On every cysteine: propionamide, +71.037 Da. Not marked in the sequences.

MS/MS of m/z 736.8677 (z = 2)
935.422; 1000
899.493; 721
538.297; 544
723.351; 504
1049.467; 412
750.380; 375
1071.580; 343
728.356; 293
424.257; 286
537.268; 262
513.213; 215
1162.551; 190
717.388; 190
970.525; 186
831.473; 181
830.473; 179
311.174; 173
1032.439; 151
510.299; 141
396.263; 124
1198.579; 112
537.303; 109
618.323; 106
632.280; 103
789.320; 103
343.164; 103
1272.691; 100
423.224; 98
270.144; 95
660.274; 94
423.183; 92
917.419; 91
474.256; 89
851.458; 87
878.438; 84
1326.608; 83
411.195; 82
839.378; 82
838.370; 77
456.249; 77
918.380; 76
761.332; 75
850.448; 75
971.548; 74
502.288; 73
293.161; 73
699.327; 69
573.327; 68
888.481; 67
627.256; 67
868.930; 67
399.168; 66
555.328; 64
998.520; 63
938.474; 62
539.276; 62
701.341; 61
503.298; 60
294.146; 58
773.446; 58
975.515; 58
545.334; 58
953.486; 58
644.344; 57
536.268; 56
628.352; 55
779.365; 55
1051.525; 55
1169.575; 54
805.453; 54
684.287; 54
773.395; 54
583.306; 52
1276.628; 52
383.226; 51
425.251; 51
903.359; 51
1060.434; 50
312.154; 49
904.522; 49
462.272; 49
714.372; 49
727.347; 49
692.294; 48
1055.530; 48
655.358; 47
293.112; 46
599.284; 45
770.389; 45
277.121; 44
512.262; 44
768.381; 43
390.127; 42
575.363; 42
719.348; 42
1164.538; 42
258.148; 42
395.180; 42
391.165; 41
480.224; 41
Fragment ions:
258.15  y2-H2O
277.12  FE internal
293.16  b3-H2O
294.15  b3-NH3
311.17  b3
396.26  a4
399.17  PDW internal
423.22  y3
424.26  b4
513.21  NPDW internal
537.27  y4
538.30  b5
618.32  b6-NH3
660.27  PDWNF internal
723.35  y5
728.36  parent-NH3^2
750.38  b7
789.32  PDWNFE internal
838.37  y6
839.38  y6 iso1
917.42  y7-H2O
935.42  y7
1032.44  y8-NH3
1049.47  y8
1162.55  y9
1326.61  b11
Rank 1: QS(-18.01)IINPDWNFEK
Match confidence: good, 85%
Runners-up: anything else [speculative, 15%]
Formula: C68H97N17O20
Matched intensity: 48%
Bond coverage: 8 of 11
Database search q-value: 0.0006
Protein: Vesicle-fusing ATPase (NSF, P46459)
Location: 206-217
Organism: Homo sapiens
Measured neutral mass: 1471.721 Da
Order not fixed by the main ion series: Q1-I3, F10-E11

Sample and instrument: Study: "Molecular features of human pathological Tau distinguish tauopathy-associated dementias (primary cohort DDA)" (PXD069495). Sample species: Homo sapiens. Cortex homogenised, sarkosyl-insoluble fraction isolated by ultracentrifugation, FASP trypsin digestion with acrylamide alkylation, C18 desalting; nanoElute C18 90 min gradient on timsTOF Pro in DDA-PASEF mode. Experimental condition: material: cerebral cortex; clinical group: chronic traumatic encephalopathy; extract: sarkosyl-insoluble fraction. Proteins were digested with trypsin. Instrument | timsTOF Pro.